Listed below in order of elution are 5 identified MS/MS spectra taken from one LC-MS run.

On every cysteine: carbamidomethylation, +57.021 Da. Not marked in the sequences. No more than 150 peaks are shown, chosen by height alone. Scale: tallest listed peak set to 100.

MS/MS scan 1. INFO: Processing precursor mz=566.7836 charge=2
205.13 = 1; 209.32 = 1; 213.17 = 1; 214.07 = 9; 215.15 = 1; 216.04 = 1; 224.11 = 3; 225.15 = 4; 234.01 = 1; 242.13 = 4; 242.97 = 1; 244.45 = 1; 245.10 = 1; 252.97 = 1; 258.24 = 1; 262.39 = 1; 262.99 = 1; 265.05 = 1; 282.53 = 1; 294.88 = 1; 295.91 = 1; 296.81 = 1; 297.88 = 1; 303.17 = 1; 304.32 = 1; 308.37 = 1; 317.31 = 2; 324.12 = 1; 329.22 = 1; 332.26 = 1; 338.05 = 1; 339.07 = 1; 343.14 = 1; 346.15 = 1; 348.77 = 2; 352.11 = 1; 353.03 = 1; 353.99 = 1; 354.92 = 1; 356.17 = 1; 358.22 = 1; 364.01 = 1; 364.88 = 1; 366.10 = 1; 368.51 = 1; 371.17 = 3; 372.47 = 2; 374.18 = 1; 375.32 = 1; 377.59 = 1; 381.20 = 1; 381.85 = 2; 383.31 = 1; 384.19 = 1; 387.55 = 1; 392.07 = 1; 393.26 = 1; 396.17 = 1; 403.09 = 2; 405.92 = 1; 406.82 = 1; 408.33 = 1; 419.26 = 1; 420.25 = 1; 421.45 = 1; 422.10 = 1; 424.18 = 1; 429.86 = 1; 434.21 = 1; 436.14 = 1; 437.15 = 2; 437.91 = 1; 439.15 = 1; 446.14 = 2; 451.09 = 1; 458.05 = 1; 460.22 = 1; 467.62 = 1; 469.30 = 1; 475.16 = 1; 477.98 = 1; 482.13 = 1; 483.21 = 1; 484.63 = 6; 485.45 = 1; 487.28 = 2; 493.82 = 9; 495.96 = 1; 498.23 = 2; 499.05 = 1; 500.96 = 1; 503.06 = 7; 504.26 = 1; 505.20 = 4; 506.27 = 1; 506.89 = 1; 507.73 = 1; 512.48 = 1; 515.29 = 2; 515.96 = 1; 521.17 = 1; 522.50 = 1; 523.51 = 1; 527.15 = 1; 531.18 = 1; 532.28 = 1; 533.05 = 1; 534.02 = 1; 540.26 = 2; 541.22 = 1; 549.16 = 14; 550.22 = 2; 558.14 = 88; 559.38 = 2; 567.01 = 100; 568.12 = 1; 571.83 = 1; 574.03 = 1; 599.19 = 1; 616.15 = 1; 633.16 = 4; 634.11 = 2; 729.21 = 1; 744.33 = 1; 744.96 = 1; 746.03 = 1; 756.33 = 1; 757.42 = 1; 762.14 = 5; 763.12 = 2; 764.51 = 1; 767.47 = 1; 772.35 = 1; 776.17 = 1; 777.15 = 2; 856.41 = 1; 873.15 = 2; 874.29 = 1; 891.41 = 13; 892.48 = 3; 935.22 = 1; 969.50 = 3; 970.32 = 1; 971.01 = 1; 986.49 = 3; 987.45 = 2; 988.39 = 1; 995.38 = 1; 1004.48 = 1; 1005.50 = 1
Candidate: QLEEQRSDK
Certainty: secure
Bonds covered: 4 of 8; Organism: Bacillus subtilis
Ion assignments:
| m/z | ion |
|---|---|
| 505.20 | y4 |
| 633.16 | y5 |
| 381.85 | y6(2+) |
| 891.41 | y7 |
| 446.14 | y7(2+) |
| 242.13 | b2 |
| 371.17 | b3 |
| 487.28 | y4-H2O |
| 224.11 | b2-H2O |
| 225.15 | b2-NH3 |
| 969.50 | b8-NH3 |
| 214.07 | a2 |
| 493.82 | b8(2+) or y8-H2O(2+) |
| 558.14 | parent-H2O(2+) |
| 506.27 | y4 13C |
| 634.11 | y5 13C |
| 892.48 | y7 13C |
| 970.32 | b8-NH3 13C |

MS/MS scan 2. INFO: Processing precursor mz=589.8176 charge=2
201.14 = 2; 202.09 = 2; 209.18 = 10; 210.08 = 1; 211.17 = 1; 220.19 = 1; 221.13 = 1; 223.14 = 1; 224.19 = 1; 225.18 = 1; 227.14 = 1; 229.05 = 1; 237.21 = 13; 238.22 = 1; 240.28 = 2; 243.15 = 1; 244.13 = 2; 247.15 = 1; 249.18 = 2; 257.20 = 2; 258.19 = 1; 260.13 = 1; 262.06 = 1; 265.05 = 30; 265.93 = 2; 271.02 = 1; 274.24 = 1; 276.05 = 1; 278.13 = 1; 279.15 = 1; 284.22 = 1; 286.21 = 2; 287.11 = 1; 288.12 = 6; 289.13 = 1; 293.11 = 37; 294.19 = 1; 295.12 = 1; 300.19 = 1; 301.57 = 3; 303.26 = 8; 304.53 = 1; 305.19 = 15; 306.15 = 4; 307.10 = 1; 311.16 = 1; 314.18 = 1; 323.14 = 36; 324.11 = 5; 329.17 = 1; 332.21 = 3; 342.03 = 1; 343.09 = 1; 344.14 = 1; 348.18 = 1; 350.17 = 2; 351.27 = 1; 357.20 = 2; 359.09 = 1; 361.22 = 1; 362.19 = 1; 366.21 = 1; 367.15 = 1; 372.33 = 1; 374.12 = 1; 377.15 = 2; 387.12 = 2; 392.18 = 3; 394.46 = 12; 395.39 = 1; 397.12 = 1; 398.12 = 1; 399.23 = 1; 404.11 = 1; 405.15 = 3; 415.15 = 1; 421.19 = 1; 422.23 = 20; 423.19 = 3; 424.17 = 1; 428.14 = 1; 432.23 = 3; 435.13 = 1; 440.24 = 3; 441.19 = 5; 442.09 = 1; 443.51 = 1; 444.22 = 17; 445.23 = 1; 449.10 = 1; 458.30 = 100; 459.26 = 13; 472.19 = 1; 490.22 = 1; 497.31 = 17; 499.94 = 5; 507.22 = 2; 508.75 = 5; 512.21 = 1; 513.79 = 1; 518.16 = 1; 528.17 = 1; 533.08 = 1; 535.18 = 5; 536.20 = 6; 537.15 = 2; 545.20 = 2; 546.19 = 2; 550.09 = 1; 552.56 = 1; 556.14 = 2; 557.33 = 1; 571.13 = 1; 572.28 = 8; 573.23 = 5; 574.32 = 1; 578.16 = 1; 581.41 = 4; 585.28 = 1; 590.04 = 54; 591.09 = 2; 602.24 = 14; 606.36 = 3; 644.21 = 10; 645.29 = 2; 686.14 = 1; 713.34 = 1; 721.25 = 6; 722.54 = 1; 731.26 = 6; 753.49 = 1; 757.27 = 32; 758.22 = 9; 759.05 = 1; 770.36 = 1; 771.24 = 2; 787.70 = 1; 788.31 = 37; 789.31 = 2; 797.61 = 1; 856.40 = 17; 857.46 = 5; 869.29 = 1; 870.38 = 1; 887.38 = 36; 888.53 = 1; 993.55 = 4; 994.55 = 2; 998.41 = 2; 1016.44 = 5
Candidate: GQHVIADPSVR
Certainty: secure
Bonds covered: 6 of 10; Organism: Bacillus subtilis
Ion assignments:
| m/z | ion |
|---|---|
| 458.30 | y4 |
| 644.21 | y6 |
| 757.27 | y7 |
| 856.40 | y8 |
| 993.55 | y9 |
| 497.31 | y9(2+) |
| 323.14 | b3 |
| 422.23 | b4 |
| 535.18 | b5 |
| 606.36 | b6 |
| 721.25 | b7 |
| 440.24 | y4-H2O |
| 441.19 | y4-NH3 |
| 305.19 | b3-H2O |
| 405.15 | b4-NH3 |
| 887.38 | b9-H2O |
| 423.19 | b4 13C |
| 442.09 | y4-NH3 13C |
| 459.26 | y4 13C |
| 645.29 | y6 13C |
| 758.22 | y7 13C |
| 857.46 | y8 13C |
| 888.53 | b9-H2O 13C |
| 994.55 | y9 13C |

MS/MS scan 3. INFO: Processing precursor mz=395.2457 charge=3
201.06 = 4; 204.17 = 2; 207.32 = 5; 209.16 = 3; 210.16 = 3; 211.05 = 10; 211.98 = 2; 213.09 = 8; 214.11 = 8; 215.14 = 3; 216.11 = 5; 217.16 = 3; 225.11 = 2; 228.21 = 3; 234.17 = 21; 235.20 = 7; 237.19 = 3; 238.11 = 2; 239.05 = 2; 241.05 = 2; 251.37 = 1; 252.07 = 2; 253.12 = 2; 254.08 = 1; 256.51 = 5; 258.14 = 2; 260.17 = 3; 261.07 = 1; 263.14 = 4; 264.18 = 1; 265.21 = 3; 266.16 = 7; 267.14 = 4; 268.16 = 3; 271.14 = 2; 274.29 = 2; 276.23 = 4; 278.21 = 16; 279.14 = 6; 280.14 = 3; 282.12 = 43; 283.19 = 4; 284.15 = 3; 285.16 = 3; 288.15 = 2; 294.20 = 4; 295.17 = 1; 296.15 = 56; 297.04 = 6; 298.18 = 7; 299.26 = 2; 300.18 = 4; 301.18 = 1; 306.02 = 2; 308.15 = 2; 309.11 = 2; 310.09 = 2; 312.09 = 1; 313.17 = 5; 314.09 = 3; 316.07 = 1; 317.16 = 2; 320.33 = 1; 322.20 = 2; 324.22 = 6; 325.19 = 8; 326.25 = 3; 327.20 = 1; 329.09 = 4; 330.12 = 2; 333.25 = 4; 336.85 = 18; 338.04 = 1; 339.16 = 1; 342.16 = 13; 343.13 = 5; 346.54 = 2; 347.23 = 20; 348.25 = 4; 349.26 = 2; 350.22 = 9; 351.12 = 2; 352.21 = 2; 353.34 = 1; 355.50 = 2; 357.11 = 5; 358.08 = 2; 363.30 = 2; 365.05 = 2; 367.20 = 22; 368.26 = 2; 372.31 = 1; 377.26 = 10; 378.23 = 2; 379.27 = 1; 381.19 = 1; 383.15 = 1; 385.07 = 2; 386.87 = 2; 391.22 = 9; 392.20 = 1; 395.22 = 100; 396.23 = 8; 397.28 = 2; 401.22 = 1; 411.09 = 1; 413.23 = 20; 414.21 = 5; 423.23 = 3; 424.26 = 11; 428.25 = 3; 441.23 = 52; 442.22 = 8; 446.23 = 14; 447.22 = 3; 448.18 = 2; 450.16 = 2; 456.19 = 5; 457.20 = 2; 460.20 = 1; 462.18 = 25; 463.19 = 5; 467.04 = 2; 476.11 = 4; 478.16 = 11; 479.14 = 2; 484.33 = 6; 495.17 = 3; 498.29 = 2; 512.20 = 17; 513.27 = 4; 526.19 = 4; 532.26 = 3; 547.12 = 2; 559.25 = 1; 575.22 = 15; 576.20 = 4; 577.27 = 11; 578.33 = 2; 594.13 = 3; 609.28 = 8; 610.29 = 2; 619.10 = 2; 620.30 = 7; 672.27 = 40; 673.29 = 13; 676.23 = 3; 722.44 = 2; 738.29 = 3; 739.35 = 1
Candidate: KVNVAPIALMK
Certainty: secure
Bonds covered: 7 of 10; Organism: Bacillus subtilis
Ion assignments:
| m/z | ion |
|---|---|
| 278.21 | y2 |
| 391.22 | y3 |
| 462.18 | y4 |
| 575.22 | y5 |
| 672.27 | y6 |
| 336.85 | y6(2+) |
| 342.16 | b3 |
| 441.23 | b4 |
| 512.20 | b5 |
| 256.51 | b5(2+) |
| 609.28 | b6 |
| 211.05 | b2-NH3 |
| 324.22 | b3-H2O |
| 325.19 | b3-NH3 |
| 424.26 | b4-NH3 |
| 296.15 | b6-H2O(2+) |
| 392.20 | y3 13C |
| 442.22 | b4 13C |
| 463.19 | y4 13C |
| 513.27 | b5 13C |
| 576.20 | y5 13C |
| 610.29 | b6 13C |
| 673.29 | y6 13C |

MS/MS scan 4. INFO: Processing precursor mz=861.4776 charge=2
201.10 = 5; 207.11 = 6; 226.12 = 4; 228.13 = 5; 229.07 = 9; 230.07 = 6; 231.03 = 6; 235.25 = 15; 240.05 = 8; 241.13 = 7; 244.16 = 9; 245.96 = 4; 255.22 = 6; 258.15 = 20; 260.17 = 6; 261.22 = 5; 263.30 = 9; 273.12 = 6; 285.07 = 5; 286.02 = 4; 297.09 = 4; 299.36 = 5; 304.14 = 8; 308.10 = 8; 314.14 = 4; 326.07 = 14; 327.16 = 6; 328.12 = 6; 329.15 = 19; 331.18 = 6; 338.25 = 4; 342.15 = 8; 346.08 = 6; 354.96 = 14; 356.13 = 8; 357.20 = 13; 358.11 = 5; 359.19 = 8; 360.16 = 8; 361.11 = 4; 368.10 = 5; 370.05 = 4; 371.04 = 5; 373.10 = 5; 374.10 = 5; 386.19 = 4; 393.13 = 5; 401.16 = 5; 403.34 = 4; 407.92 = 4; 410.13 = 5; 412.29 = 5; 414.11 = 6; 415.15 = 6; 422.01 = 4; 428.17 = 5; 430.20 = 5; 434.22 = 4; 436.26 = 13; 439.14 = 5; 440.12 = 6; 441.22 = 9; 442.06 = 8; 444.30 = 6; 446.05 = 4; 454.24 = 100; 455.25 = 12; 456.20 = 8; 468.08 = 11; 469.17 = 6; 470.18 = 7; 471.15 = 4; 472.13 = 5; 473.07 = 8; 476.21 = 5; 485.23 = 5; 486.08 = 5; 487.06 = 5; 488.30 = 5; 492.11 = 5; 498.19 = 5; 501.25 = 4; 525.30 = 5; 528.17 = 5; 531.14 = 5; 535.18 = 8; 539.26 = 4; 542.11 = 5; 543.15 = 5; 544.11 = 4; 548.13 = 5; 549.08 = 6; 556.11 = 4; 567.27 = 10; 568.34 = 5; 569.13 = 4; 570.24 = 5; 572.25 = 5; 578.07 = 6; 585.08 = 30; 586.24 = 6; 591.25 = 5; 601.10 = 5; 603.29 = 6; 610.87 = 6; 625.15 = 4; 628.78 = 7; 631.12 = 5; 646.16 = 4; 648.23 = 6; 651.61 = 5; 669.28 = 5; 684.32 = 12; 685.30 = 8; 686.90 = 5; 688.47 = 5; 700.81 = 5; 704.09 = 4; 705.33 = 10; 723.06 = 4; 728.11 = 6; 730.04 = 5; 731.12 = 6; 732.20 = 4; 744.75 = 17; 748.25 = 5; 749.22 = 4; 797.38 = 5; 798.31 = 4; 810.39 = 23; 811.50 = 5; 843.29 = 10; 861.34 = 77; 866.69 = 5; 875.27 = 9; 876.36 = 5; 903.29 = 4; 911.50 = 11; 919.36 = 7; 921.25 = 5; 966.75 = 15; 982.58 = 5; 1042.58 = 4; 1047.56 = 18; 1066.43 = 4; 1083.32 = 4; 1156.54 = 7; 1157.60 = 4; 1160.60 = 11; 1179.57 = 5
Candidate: AIAGMVNVGVPGAPMLPK
Certainty: probable
Bonds covered: 6 of 17; Organism: Bacillus subtilis
Ion assignments:
| m/z | ion |
|---|---|
| 244.16 | y2 |
| 357.20 | y3 |
| 585.08 | y5 |
| 810.39 | y8 |
| 1179.57 | y12 |
| 705.33 | y14(2+) |
| 226.12 | y2-H2O |
| 567.27 | y5-H2O |
| 1047.56 | y11-H2O |
| 228.13 | a3 |
| 586.24 | y5 13C |
| 811.50 | y8 13C |

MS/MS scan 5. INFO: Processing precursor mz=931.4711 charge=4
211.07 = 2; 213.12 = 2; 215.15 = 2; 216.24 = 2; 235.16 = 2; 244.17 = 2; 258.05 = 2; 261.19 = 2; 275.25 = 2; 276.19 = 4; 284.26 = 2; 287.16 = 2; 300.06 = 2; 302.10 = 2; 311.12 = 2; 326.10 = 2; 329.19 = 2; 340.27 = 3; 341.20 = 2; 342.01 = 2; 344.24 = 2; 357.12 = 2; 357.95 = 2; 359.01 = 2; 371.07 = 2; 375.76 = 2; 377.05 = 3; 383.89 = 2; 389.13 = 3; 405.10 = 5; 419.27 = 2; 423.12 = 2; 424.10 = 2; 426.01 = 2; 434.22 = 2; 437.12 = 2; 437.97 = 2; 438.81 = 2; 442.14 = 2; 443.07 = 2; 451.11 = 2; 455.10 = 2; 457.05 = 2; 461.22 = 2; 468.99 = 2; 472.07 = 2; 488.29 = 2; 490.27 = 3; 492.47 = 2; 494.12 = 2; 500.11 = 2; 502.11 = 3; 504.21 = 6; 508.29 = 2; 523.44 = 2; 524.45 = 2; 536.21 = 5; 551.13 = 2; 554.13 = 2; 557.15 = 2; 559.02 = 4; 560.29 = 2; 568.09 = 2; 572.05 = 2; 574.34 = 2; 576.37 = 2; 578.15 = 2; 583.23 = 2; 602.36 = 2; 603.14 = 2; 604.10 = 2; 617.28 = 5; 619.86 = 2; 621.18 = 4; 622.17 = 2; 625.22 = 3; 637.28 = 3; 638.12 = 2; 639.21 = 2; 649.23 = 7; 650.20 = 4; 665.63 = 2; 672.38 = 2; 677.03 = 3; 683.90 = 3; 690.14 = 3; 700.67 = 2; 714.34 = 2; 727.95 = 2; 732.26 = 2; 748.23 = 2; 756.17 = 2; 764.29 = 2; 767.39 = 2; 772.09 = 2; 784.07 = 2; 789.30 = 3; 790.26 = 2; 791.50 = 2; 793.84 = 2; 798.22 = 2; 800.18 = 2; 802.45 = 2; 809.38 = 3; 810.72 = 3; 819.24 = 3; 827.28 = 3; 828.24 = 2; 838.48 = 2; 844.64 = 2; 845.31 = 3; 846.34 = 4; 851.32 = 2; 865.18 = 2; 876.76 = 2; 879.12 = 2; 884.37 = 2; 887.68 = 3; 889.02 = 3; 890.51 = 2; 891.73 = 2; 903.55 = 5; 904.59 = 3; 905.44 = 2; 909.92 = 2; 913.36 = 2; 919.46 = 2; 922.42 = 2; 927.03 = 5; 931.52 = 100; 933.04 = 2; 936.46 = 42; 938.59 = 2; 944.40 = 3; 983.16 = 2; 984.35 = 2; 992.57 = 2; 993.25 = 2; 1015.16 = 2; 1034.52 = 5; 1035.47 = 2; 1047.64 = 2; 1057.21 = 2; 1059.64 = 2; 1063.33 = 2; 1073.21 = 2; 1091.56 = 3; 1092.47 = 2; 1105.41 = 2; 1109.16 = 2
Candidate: GFAFLLPEDTSLSDVFIPPNELNTAMNGDIVMVR
Certainty: probable
Bonds covered: 11 of 33; Organism: Bacillus subtilis
Ion assignments:
| m/z | ion |
|---|---|
| 405.10 | y3 |
| 504.21 | y4 |
| 617.28 | y5 |
| 789.30 | y7 |
| 903.55 | y8 |
| 1034.52 | y9 |
| 276.19 | b3 |
| 423.12 | b4 |
| 536.21 | b5 |
| 649.23 | b6 |
| 1091.56 | b10 |
| 790.26 | y7 13C |
| 904.59 | y8 13C |
| 1035.47 | y9 13C |
| 1092.47 | b10 13C |

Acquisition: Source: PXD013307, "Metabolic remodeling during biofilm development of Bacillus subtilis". The sample was obtained from Bacillus subtilis subsp. subtilis NCIB 3610 = ATCC 6051 = DSM 10. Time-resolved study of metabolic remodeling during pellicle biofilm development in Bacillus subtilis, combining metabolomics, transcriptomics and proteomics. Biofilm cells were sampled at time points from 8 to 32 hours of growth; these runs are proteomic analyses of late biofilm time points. Recorded for this sample: strain: NCIB 3610; material: pellicle biofilm cells; time: 28 h. The sample was digested using trypsin. MS2 fragmentation method: HCD. Low-resolution MS/MS; allow 0.5 m/z on fragment masses.